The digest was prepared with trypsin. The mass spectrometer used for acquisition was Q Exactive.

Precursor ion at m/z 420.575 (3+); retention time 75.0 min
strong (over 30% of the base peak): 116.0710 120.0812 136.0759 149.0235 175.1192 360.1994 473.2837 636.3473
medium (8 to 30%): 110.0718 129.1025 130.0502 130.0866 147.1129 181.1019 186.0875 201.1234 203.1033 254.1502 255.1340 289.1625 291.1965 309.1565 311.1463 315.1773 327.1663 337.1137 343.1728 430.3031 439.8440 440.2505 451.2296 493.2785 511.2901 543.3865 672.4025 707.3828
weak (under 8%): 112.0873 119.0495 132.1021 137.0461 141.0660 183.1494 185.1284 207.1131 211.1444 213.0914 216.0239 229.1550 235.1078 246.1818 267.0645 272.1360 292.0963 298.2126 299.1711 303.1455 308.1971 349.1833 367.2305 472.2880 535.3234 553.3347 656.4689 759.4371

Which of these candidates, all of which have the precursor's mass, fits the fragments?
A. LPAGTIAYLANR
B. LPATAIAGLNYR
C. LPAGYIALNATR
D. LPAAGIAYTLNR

(A)
How many b and y ions does each candidate match? 9 for A, 2 for B, 2 for C and 3 for D.

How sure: 99%
What each peak is: 112.0873 (immonium R-NH3); 136.0759 (immonium Y); 175.1192 (y1); 183.1494 (a2); 211.1444 (b2); 272.1360 (y2-NH3); 289.1625 (y2); 299.1711 (internal LAN); 327.1663 (internal PAGT); 343.1728 (y3-NH3); 360.1994 (y3); 440.2505 (b5); 473.2837 (y4); 511.2901 (internal PAGTIA); 535.3234 (b6-H2O); 553.3347 (b6); 636.3473 (y5); 707.3828 (y6)